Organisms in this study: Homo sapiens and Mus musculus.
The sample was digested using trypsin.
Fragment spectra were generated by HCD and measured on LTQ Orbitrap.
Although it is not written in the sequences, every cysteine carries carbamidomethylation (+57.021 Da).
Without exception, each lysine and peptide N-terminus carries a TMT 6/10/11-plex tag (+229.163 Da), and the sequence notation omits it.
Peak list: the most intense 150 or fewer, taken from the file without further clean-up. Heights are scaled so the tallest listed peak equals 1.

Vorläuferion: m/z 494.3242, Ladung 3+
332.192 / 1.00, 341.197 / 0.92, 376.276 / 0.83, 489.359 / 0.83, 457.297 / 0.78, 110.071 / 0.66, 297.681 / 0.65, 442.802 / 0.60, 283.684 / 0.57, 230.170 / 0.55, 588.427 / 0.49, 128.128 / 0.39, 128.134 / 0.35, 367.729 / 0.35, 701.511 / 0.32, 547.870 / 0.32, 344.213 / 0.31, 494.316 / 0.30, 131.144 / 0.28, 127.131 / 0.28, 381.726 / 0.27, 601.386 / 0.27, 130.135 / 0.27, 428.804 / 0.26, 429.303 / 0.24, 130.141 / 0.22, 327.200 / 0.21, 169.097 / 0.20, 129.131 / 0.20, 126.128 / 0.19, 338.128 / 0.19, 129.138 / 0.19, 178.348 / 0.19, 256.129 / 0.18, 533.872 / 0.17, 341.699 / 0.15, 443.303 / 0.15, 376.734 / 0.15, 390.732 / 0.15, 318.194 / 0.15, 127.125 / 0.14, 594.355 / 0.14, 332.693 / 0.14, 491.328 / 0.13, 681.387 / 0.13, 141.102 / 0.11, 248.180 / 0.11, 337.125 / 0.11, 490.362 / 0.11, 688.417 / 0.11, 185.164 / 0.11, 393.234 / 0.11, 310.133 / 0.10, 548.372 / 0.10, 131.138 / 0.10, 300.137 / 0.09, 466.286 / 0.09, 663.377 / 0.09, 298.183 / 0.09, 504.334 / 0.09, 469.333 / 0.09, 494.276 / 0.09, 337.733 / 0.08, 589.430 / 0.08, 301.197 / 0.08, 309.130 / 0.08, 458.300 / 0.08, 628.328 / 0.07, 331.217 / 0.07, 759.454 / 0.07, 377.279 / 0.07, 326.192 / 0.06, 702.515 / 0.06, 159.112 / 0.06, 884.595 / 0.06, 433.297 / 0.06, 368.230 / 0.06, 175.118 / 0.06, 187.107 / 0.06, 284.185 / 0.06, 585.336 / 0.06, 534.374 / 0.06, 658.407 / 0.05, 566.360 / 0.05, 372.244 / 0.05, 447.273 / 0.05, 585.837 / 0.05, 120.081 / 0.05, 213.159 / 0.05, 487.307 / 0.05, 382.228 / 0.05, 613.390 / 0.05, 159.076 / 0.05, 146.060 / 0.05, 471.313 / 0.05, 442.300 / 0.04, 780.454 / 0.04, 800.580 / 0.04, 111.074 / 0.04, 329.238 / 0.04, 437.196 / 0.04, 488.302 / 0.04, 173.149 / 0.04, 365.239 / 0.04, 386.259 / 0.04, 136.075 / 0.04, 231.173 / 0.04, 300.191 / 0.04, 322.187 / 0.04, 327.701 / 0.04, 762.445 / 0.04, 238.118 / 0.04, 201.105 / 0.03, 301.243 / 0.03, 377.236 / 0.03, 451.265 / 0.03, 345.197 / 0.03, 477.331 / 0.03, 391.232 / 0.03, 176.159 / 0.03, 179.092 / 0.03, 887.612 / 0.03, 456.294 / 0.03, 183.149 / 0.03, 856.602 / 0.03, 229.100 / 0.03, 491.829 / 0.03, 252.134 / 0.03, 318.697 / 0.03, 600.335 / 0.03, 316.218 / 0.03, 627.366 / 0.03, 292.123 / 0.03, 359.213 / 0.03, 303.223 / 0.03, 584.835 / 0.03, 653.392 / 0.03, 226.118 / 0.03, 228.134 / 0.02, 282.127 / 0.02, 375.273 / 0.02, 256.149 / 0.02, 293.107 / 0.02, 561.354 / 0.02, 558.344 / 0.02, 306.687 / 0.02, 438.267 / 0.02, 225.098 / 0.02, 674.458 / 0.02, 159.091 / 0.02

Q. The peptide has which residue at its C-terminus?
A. K, lysine.

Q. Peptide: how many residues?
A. A total of 9 residues.

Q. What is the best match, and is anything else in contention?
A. NLHSVLVIK
Assignment confidence: 99%
Could also be: none found

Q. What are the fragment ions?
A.
110.071  immonium H
111.074  immonium H isotope
126.128  reporter ion
127.125  reporter ion
127.131  reporter ion
128.128  reporter ion
128.134  reporter ion
129.131  reporter ion
129.138  reporter ion
130.135  reporter ion
130.141  reporter ion
131.138  reporter ion
131.144  reporter ion
159.112  SV-CO internal
169.097  SV-H2O internal
185.164  VL-CO internal
187.107  SV internal
213.159  VL internal
225.098  HS internal
230.170  intact tag
231.173  intact tag isotope
297.681  b3++
298.183  b3++ isotope
300.191  SVL internal
316.218  a1
332.192  b4-H2O++
332.693  b4-H2O++ isotope
341.197  b4++
341.699  b4++ isotope
344.213  b1
376.276  y1
377.279  y1 isotope
381.726  b5-H2O++
382.228  b5-H2O++ isotope
390.732  b5++
391.232  b5++ isotope
438.267  b6-H2O++
447.273  b6++
457.297  b2
458.300  b2 isotope
489.359  y2
490.362  y2 isotope
566.360  a3
588.427  y3
589.430  y3 isotope
594.355  b3
653.392  a4
663.377  b4-H2O
681.387  b4
701.511  y4
702.515  y4 isotope
762.445  b5-H2O
780.454  b5
800.580  y5
887.612  y6

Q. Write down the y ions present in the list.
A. y1, y2, y3, y4, y5 and y6.

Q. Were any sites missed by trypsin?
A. Missed cleavages: none.